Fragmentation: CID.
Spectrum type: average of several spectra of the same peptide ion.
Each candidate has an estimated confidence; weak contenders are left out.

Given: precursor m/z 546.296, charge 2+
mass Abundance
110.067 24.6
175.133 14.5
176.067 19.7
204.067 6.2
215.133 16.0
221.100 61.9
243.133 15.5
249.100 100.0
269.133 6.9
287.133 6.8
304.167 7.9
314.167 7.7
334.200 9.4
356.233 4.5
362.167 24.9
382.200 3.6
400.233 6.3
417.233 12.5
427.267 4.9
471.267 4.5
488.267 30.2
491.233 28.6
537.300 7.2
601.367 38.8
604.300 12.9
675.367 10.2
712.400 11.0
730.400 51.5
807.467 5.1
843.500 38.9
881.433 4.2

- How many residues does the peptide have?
  Peptide length = 9 residues.

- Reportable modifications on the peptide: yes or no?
  Yes. The peptide carries the following: cyclisation to pyroglutamate on Q1.

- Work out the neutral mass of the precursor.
  1090.577 Da [(m/z − 1.00728) × 2].

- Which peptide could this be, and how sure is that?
  Q[Gln->pyro-Glu]HIELALER (prob. 99%)

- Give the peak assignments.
  221.10  a2
243.13  internal-IE
249.10  b2
287.13  y2-NH3
304.17  y2
314.17  internal-ELA
334.20  a3
400.23  y3-NH3
417.23  y3
471.27  y4-NH3
488.27  y4
491.23  b4
537.30  parent-H2O²⁺
601.37  y5
604.30  b5
675.37  b6
712.40  y6-H2O
730.40  y6
843.50  y7

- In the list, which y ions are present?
  y2, y3, y4, y5, y6 and y7.

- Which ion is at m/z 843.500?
  For m/z 843.500, the assignment is y7: the last 7 residues (IELALER), charge 1+.

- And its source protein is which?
  MICOS complex subunit Mic60 (Immt, Q3KR86), residues 380 to 388.